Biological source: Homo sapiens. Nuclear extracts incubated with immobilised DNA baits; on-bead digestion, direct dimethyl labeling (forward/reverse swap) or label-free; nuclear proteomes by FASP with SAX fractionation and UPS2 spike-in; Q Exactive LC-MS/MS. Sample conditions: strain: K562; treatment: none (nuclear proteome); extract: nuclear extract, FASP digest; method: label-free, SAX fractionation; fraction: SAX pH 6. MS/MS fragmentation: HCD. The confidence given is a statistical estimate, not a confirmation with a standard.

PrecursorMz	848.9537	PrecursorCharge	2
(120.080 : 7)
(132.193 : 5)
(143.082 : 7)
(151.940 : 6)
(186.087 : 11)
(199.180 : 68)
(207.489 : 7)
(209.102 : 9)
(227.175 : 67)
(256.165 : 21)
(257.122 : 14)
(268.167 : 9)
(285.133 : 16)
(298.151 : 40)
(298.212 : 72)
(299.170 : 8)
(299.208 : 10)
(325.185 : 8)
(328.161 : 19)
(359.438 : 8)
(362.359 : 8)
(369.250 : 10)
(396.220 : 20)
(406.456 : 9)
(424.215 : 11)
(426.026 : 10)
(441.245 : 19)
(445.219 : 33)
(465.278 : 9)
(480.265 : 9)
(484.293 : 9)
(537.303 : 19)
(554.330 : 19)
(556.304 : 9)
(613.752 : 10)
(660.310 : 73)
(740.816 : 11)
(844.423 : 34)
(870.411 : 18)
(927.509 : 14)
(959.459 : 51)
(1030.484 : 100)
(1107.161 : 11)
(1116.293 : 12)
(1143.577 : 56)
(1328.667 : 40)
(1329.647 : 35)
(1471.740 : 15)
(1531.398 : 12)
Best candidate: LLAAGQLADALSQFHAA (high)
Calculated mass: 1695.8944 Da | Bonds covered: 10 of 16 | Neutral mass: 1695.893 Da | Stretches of unproven order: G5-Q6, A10-L11, S12-Q13, H15-A17
Annotation: {"120.080": "imm. F", "143.082": "y2-H2O", "186.087": "internal GQ", "199.180": "a2", "209.102": "internal HA", "227.175": "b2", "256.165": "internal LAA", "257.122": "internal AGQ", "285.133": "internal FH", "298.151": "y3", "298.212": "b3", "299.170": "internal GQL", "328.161": "internal AAGQ", "369.250": "b4", "445.219": "y4", "537.303": "b6-NH3", "554.330": "b6", "660.310": "y6", "844.423": "y8", "959.459": "y9", "1030.484": "y10", "1143.577": "y11", "1328.667": "y13"}